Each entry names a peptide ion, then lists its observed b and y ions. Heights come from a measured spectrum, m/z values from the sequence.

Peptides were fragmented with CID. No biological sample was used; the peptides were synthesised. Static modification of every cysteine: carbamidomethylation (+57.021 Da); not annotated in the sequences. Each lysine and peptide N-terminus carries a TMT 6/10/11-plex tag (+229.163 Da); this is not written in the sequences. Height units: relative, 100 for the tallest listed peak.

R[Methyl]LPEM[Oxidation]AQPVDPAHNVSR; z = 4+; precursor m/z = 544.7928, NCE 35
175.119 [2] "y1"
181.113 [2] "y3^2+"
228.458 [2] "y6^3+"
262.151 [1] "y2"
299.151 [2] "y8^3+"
305.716 [23] "b3^2+"
306.664 [20] "y5^2+"
332.174 [16] "y9^3+"
342.183 [6] "y6^2+"
361.219 [5] "y3"
364.525 [5] "y10^3+"
370.237 [3] "b4^2+"
390.709 [44] "y7^2+"
400.287 [3] "b1"
407.211 [33] "y11^3+"
430.890 [3] "y12^3+"
443.755 [4] "b5^2+"
448.223 [3] "y8^2+"
475.262 [11] "y4"
479.273 [5] "b6^2+"
497.757 [2] "y9^2+"
513.371 [22] "b2"
522.916 [100] "y14^3+"
543.302 [9] "b7^2+"
546.283 [1] "y10^2+"
555.267 [3] "y15^3+"
567.970 [2] "b13^3+"
591.829 [11] "b8^2+"
605.984 [6] "b14^3+"
610.424 [12] "b3"
612.321 [16] "y5"
639.007 [2] "b15^3+"
641.363 [6] "b9^2+"
668.017 [10] "b16^3+"
683.358 [26] "y6"
698.876 [100] "b10^2+"
719.349 [2] "y13^2+"
739.466 [9] "b4"
780.411 [3] "y7"
782.921 [6] "b12^2+"
783.870 [3] "y14^2+"
851.451 [1] "b13^2+"
886.502 [3] "b5"
895.438 [1] "y8"

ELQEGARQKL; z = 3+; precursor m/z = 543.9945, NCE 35
359.213 [12] "b1"
387.263 [2] "y4^2+"
422.782 [2] "y5^2+"
451.293 [100] "y6^2+"
472.297 [12] "b2"
489.360 [23] "y2"
507.283 [32] "b7^2+"
515.814 [7] "y7^2+"
571.312 [5] "b8^2+"
579.843 [5] "y8^2+"
600.355 [32] "b3"
617.418 [22] "y3"
636.385 [36] "y9^2+"
729.398 [85] "b4"
786.419 [9] "b5"
857.457 [8] "b6"
901.578 [1] "y6"
1013.558 [1] "b7"

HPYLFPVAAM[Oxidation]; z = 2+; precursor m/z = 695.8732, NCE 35
237.090 [6] "y2"
308.127 [11] "y3"
367.229 [8] "b1"
444.252 [10] "b5^2+"
492.779 [8] "b6^2+"
504.249 [55] "y5"
542.313 [23] "b7^2+"
577.832 [75] "b8^2+"
613.350 [75] "b9^2+"
627.345 [6] "b3"
651.317 [17] "y6"
740.429 [24] "b4"
764.401 [3] "y7"
887.498 [100] "b5"
984.550 [3] "b6"
1024.517 [8] "y9"
1083.619 [35] "b7"
1154.656 [23] "b8"
1225.693 [12] "b9"

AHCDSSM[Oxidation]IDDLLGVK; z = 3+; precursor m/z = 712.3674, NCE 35
376.276 [29] "y1"
438.266 [1] "b2"
475.344 [18] "y2"
517.715 [5] "b7^2+"
532.366 [72] "y3"
574.257 [7] "b8^2+"
598.297 [1] "b3"
631.771 [9] "b9^2+"
645.450 [26] "y4"
668.373 [2] "y10^2+"
689.284 [51] "b10^2+"
745.826 [100] "b11^2+"
758.534 [4] "y5"
800.356 [2] "b5"
802.368 [90] "b12^2+"
830.879 [58] "b13^2+"
849.418 [1] "y13^2+"
873.561 [6] "y6"
880.413 [39] "b14^2+"
887.388 [1] "b6"
988.588 [11] "y7"
1034.423 [1] "b7"

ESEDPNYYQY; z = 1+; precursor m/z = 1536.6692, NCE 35
446.245 [1] "b2"
575.287 [7] "b3"
690.314 [100] "b4"
787.367 [1] "b5"
847.362 [6] "y6"
901.410 [8] "b6"
1064.473 [25] "b7"
1178.464 [1] "y9"
1227.537 [32] "b8"
1355.595 [38] "b9"

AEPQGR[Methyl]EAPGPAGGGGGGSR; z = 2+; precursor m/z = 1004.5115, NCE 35
301.207 [2] "b1"
430.250 [14] "b2"
433.215 [1] "y5"
490.237 [1] "y6"
547.258 [2] "y7"
604.280 [4] "y8"
648.824 [2] "y15^2+"
655.361 [4] "b4"
677.335 [3] "y16^2+"
702.875 [2] "b12^2+"
712.383 [3] "b5"
731.386 [1] "b13^2+"
741.364 [2] "y17^2+"
772.370 [6] "y10"
788.407 [1] "b15^2+"
789.890 [100] "y18^2+"
816.918 [3] "b16^2+"
829.391 [9] "y11"
845.429 [1] "b17^2+"
854.411 [2] "y19^2+"
873.940 [2] "b18^2+"
882.500 [8] "b6"
917.456 [10] "b19^2+"
926.444 [65] "y12"
997.481 [7] "y13"
1011.542 [8] "b7"
1082.579 [9] "b8"
1126.524 [7] "y14"
1236.653 [1] "b10"
1353.662 [1] "y16"
1404.743 [1] "b12"
1461.765 [1] "b13"
1518.786 [4] "b14"
1578.773 [2] "y18"
1632.829 [1] "b16"
1833.904 [3] "b19"

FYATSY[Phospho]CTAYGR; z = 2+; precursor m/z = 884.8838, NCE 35
377.239 [68] "b1"
395.204 [25] "y3"
466.241 [19] "y4"
485.678 [2] "y7^2+"
529.194 [3] "y8^2+"
540.302 [100] "b2"
567.289 [8] "y5"
579.718 [5] "y9^2+"
611.339 [68] "b3"
615.236 [2] "y10^2+"
696.768 [3] "y11^2+"
712.387 [39] "b4"
727.319 [22] "y6"
799.419 [45] "b5"
970.349 [19] "y7"
1042.448 [15] "b6"
1057.381 [49] "y8"
1158.429 [85] "y9"
1202.479 [9] "b7"
1229.466 [88] "y10"
1303.527 [9] "b8"
1374.564 [48] "b9"
1392.529 [77] "y11"
1537.627 [19] "b10"
1594.649 [29] "b11"

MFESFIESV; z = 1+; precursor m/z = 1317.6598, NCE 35
508.279 [7] "b2"
637.322 [24] "b3"
724.354 [25] "b4"
871.422 [62] "b5"
984.506 [75] "b6"
1113.549 [100] "b7"
1200.581 [43] "b8"

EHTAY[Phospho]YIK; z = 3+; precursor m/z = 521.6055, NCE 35
248.639 [2] "b2^2+"
299.163 [7] "b3^2+"
326.715 [2] "y3^2+"
334.682 [14] "b4^2+"
359.213 [4] "b1"
376.276 [72] "y1"
448.230 [3] "y4^2+"
456.197 [100] "b5^2+"
483.749 [11] "y5^2+"
489.360 [76] "y2"
496.272 [22] "b2"
534.272 [6] "y6^2+"
537.728 [42] "b6^2+"
594.270 [27] "b7^2+"
597.319 [5] "b3"
602.802 [15] "y7^2+"
652.423 [30] "y3"
668.357 [6] "b4"
895.453 [17] "y4"
911.386 [3] "b5"
966.490 [1] "y5"
1074.449 [2] "b6"

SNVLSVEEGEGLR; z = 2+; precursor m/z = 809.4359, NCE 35
288.203 [2] "y2"
317.202 [13] "b1"
345.224 [47] "y3"
431.245 [37] "b2"
444.725 [2] "y8^2+"
474.267 [3] "y4"
530.314 [68] "b3"
531.289 [91] "y5"
544.783 [5] "y10^2+"
643.398 [78] "b4"
651.338 [3] "y12^2+"
660.331 [82] "y6"
730.430 [54] "b5"
789.374 [34] "y7"
829.498 [31] "b6"
888.442 [28] "y8"
958.541 [84] "b7"
975.474 [81] "y9"
1087.583 [59] "b8"
1088.558 [100] "y10"
1144.605 [9] "b9"
1187.627 [15] "y11"
1273.647 [53] "b10"
1301.670 [24] "y12"
1330.669 [16] "b11"
1443.753 [19] "b12"